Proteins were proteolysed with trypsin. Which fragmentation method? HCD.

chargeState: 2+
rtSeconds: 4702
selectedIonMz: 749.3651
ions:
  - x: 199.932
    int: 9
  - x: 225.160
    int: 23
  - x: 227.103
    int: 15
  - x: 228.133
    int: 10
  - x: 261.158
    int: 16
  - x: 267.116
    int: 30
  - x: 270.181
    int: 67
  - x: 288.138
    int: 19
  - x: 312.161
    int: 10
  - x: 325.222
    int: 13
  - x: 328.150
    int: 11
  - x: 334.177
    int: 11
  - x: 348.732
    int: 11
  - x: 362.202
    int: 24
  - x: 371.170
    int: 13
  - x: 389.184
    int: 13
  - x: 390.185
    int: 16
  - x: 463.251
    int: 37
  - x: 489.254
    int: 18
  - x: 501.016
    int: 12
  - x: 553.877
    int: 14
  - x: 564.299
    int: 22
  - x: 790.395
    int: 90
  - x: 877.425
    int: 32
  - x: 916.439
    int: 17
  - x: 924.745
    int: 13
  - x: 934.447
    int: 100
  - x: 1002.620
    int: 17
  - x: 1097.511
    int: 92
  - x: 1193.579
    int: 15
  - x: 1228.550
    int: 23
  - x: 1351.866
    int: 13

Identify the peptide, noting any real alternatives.
IGVMYGSPETTTGGK - 0.99

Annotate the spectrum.
261.158 -> y3 +GGK | 362.202 -> y4 +T | 463.251 -> y5 +T | 564.299 -> y6 +T | 790.395 -> y8 +PE | 877.425 -> y9 +S | 1097.511 -> y11 +YG | 1228.550 -> y12 +M | 270.181 -> b3 +IGV | 227.103 -> internal PE | 288.138 -> internal GVM | 328.150 -> internal PET

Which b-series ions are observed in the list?
b3.

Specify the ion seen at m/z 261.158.
The identity of the m/z 261.158 peak is y3: the last 3 residues (GGK), charge 1+.